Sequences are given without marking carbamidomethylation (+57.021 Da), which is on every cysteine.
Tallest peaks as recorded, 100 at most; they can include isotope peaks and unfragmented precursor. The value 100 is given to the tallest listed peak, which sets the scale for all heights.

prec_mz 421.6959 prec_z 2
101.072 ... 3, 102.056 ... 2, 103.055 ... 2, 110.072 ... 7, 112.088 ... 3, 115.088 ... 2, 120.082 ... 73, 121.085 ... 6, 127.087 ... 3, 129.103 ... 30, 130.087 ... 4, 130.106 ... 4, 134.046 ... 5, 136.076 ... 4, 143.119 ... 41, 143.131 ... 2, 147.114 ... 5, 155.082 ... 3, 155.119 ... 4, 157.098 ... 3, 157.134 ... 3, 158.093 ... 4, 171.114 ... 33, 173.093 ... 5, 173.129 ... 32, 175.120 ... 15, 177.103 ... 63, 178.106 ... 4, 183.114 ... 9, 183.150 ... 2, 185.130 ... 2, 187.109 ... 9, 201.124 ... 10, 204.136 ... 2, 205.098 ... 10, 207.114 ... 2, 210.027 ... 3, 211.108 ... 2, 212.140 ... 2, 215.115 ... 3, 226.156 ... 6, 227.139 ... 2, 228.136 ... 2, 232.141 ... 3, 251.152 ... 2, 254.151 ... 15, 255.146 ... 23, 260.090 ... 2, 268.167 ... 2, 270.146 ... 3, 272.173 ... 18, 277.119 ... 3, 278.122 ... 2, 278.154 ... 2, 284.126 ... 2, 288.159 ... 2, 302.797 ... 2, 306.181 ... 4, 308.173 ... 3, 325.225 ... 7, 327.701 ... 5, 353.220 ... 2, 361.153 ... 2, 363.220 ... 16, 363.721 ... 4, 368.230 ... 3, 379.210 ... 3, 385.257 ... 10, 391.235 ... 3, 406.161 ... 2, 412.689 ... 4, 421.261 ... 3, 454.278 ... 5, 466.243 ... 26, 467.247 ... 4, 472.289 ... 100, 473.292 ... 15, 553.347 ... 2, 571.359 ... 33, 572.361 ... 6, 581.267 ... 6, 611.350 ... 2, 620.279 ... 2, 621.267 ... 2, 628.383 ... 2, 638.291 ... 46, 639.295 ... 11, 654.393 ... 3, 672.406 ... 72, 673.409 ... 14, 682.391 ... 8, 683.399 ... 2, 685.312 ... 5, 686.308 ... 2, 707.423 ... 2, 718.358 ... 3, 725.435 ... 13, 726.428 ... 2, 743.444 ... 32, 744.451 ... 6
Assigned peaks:
y1 +R 175.120
y2 +G 232.141
y3 +F 379.210
y4 +S 466.243
y5 +D 581.267
y6 +G 638.291
b2 +GF 205.098
y1-NH3 158.093
y2-NH3 215.115
y6-H2O 620.279
y6-NH3 621.267
a2 177.103
precursor-H2O²⁺ 412.689
GDS internal 260.090
Imm-R-NH3 112.088
Imm-F 120.082
Imm-F+i 121.085
a2+i 178.106
y4+i 467.247
y6+i 639.295
Candidate sequences:
* GFGDSFGR [0.99]
Modified residues: none | Elemental formula: C37H51N11O12 | Monoisotopic mass: 841.3719 Da | Intensity explained: 29% | Bond coverage: 6 of 7 | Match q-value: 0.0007
Likely also present: VATVSLPR (2+, m/z 421.76): b2 171.114, y2 272.173, y3 385.257, y4 472.289, y5 571.359, y6 672.406, y7 743.444

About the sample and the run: The study's record names Mus musculus and Rattus norvegicus. Enzymatic digestion was performed using trypsin. These are HCD spectra.